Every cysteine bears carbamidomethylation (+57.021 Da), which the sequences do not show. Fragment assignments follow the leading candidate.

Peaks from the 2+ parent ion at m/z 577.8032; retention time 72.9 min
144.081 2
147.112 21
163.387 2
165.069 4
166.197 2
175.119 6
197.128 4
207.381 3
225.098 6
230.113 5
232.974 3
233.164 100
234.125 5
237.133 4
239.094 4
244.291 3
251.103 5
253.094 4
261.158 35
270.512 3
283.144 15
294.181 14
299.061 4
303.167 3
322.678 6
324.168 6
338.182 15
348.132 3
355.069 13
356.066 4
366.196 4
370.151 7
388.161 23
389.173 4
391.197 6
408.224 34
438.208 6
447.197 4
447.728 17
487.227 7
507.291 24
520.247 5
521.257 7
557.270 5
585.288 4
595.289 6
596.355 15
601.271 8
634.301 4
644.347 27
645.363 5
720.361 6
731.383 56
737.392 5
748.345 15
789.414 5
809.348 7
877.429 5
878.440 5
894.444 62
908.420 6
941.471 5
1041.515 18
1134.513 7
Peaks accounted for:
| m/z | ion |
|---|---|
| 147.112 | y1 |
| 294.181 | y2 |
| 408.224 | y3 |
| 507.291 | y4 |
| 644.347 | y5 |
| 322.678 | y5^2+ |
| 731.383 | y6 |
| 366.196 | y6^2+ |
| 894.444 | y7 |
| 447.728 | y7^2+ |
| 1041.515 | y8 |
| 521.257 | y8^2+ |
| 261.158 | b2 |
| 391.197 | y3-17 |
| 877.429 | y7-17 |
| 233.164 | a2 |
| 225.098 | internal-SH |
| 237.133 | internal-HV |
| 251.103 | internal-YS |
| 324.168 | internal-SHV |
| 370.151 | internal-YSH-18 |
| 388.161 | internal-YSH |
| 438.208 | internal-SHVN |
| 487.227 | internal-YSHV |
Best match: LFYSHVNFK 99%
Modifications: none
Theoretical neutral mass: 1153.5920 Da
Matched intensity: 69%
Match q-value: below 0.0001
Observed mass: 1153.592 Da

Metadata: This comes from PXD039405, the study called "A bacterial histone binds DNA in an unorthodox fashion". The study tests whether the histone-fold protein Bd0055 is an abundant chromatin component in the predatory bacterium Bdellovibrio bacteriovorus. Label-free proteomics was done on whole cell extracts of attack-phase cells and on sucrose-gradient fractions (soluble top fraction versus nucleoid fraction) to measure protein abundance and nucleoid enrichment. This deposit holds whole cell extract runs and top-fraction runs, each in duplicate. For digestion, trypsin was used. Fragmented using HCD.